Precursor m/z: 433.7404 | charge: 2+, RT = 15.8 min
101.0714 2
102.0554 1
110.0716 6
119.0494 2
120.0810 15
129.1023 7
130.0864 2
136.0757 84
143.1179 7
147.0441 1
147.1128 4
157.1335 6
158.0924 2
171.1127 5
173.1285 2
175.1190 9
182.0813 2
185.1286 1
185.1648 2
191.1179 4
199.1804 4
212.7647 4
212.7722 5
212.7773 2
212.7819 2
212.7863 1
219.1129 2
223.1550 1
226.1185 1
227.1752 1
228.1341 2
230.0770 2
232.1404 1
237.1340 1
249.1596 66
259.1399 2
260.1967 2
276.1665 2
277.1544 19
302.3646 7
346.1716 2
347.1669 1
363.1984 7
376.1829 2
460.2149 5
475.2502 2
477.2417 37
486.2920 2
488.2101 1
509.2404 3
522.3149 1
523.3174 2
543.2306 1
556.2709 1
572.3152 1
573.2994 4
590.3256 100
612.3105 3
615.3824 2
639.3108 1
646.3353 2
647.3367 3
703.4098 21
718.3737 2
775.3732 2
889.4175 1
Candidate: YLINSTR
Probability correct: 0.98
Mods: none
Elemental formula: C38H63N11O12
Explained intensity: 73%
Bond coverage: 6 of 6
Residues the ladder does not order: none
Assignments: 175.1190 -> y1, 276.1665 -> y2, 363.1984 -> y3, 477.2417 -> y4, 590.3256 -> y5, 703.4098 -> y6, 277.1544 -> b2, 158.0924 -> y1-NH3, 346.1716 -> y3-NH3, 460.2149 -> y4-NH3, 572.3152 -> y5-H2O, 573.2994 -> b5-H2O, 249.1596 -> a2, 199.1804 -> internal LI-CO, 227.1752 -> internal LI, 228.1341 -> internal IN, 136.0757 -> Y immonium

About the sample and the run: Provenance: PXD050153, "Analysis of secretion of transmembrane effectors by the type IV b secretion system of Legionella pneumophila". Source organism: Legionella pneumophila. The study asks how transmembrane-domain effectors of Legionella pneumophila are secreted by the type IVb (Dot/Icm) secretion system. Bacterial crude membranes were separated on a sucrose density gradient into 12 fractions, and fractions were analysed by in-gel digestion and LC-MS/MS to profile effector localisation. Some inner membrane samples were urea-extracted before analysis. Protease: trypsin. Data were collected with HCD fragmentation on Q Exactive.